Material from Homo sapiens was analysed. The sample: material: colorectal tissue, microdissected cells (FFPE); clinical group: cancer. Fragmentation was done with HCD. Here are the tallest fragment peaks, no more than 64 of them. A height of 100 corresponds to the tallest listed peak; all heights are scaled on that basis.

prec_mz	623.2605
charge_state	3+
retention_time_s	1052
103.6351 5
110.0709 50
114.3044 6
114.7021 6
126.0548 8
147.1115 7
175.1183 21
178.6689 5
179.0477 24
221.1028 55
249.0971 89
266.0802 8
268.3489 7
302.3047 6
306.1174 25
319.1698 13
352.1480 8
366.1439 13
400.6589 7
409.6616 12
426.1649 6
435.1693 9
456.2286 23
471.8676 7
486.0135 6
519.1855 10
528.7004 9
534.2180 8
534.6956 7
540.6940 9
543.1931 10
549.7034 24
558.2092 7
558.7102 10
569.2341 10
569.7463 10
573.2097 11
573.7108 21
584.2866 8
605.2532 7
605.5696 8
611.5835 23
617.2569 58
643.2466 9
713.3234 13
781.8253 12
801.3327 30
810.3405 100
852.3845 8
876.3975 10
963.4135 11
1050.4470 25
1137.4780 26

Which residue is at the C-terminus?
Arginine [R].

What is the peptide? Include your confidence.
- (-17.03)-QHGSGSGHSSSYEQHGSR (0.99)

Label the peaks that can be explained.
175.12 -> y1 | 319.17 -> y3 | 456.23 -> y4 | 584.29 -> y5 | 713.32 -> y6 | 876.40 -> y7 | 963.41 -> y8 | 1050.45 -> y9 | 1137.48 -> y10 | 781.83 -> y15^2 | 810.34 -> y16^2 | 249.10 -> b2 | 306.12 -> b3 | 366.14 -> b8^2 | 409.66 -> b9^2 | 801.33 -> y16-H2O^2 | 519.19 -> b6-H2O | 400.66 -> b9-H2O^2 | 221.10 -> a2 | 617.26 -> p-H2O^3 | 110.07 -> H immonium

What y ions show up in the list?
y1, y3, y4, y5, y6, y7, y8, y9, y10, y15 and y16.